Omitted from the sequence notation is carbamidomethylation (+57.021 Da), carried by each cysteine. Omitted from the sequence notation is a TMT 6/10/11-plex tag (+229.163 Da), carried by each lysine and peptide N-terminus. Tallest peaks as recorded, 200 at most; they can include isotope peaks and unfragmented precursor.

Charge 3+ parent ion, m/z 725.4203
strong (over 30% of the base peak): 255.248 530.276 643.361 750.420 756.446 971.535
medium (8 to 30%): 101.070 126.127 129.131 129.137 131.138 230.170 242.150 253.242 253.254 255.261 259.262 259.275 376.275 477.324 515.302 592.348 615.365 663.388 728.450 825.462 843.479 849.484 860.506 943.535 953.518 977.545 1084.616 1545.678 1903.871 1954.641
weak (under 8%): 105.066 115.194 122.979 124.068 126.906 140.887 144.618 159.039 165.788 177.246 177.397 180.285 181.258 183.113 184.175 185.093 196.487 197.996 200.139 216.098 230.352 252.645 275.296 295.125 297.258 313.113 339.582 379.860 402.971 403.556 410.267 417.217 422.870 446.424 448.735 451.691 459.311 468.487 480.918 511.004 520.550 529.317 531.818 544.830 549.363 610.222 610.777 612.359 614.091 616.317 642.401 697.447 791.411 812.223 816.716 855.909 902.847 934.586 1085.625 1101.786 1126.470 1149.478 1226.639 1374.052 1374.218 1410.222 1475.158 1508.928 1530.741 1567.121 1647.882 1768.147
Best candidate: GENLLSQIIQVSADTK (confident, 99%)
Modifications: only the fixed ones
Chemical formula: C89[13C]8H166N22[15N]2O31
Calculated mass: 2173.2360 Da
Mass error: +1.4 ppm
Bond coverage: 13 of 15
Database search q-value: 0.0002
Organism: Mytilus galloprovincialis
Annotation:
ion	m/z
y(1)	376.275
y(2)	477.324
y(3)	592.348
y(4)	663.388
y(5)	750.420
y(6)	849.484
y(7)	977.545
b(3)	530.276
b(4)	643.361
b(5)	756.446
b(6)	843.479
b(7)	971.535
b(8)	1084.616
y(2)-H2O	459.311
b(6)-H2O	825.462
b(7)-H2O	953.518
a(4)	615.365
a(5)	728.450
a(7)	943.535
internal-SQ	216.098
internal-QI	242.150
immonium Q	101.070
cleaved tag	230.170
tag reporter	126.127
tag reporter	129.131
tag reporter	129.137
tag reporter	131.138
b(8)+i	1085.625

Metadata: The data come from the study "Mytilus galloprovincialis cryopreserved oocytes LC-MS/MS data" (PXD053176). Taxonomy: Mytilus galloprovincialis. The protein sample was treated with trypsin for digestion. The peptides were measured on LTQ Orbitrap Elite.